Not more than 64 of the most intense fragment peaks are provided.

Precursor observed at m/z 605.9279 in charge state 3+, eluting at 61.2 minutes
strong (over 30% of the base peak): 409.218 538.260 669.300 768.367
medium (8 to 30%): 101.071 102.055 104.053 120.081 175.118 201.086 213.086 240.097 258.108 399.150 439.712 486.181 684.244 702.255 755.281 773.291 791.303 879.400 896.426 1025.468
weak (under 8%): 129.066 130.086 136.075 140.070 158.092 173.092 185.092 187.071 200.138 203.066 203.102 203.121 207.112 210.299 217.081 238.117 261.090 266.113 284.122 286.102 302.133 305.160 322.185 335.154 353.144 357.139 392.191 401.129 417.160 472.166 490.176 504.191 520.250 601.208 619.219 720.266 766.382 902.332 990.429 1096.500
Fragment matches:
y5: 669.300
y6: 768.367
y4: 538.260
y3: 409.218
a1: 102.055
y7: 896.426
b7-H2O: 702.255
Imm-Q: 101.071
Imm-F: 120.081
y8: 1025.468
y1: 175.118
b4-H2O: 399.150
int(EQ-H2O): 240.097
Imm-M: 104.053
y7-NH3: 879.400
b5-H2O: 486.181
b8: 791.303
int(AE): 201.086
b2-H2O: 213.086
b8-H2O: 773.291
int(EQ): 258.108
y7-H2O++: 439.712
b7: 720.266
b6: 619.219
b3-H2O: 284.122
int(TA): 173.092
y2: 322.185
y4-H2O: 520.250
a2: 203.102
b6-H2O: 601.208
b3: 302.133
int(ME): 261.090
y5++: 335.154
y2-NH3: 305.160
int(AD): 187.071
y9: 1096.500
b5: 504.191
int(DS): 203.066
y3-NH3: 392.191
b4: 417.160
b9-H2O: 902.332
y1-NH3: 158.092
int(DT): 217.081
Leading candidate: ETADSDTAEQVMESFR
Certainty: almost certain, 99%
Mods: none; Elemental formula: C73H114N20O32S; Error: -0.6 ppm; Cleavages seen: 13 of 15; Protein match: Alpha-actinin-1-like (LOC116297027, A0A6P8HXB0); Residues whose order the peaks leave open: E1-A3

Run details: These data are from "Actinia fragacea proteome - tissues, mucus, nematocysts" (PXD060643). Species: Actinia fragacea. Sample details: material: nematocysts; extract: SDT buffer protein extract, trypsin digest. Digestion enzyme: trypsin. The data come from Q Exactive HF.